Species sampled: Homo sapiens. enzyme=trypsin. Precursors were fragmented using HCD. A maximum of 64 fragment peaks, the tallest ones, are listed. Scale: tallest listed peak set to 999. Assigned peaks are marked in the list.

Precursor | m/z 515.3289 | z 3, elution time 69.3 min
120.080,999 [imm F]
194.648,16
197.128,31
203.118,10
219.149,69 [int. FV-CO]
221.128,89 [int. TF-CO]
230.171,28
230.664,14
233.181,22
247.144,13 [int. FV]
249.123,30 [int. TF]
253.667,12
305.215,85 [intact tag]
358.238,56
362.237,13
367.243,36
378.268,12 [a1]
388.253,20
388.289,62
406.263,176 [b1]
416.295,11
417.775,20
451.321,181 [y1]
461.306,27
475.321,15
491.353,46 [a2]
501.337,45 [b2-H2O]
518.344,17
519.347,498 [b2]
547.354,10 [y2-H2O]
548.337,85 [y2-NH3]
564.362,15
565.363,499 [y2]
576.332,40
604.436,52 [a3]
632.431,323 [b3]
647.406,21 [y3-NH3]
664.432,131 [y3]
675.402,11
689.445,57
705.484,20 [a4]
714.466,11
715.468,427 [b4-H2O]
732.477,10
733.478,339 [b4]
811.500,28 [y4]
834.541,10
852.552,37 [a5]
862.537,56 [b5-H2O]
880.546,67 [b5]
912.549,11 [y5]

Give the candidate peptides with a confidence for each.
1) [+304.2071]-TLITFVNK[+304.2071], secure

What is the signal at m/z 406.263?
m/z 406.263 is identified as b1, representing the first residue (T), charge 1+.

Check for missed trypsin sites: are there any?
No.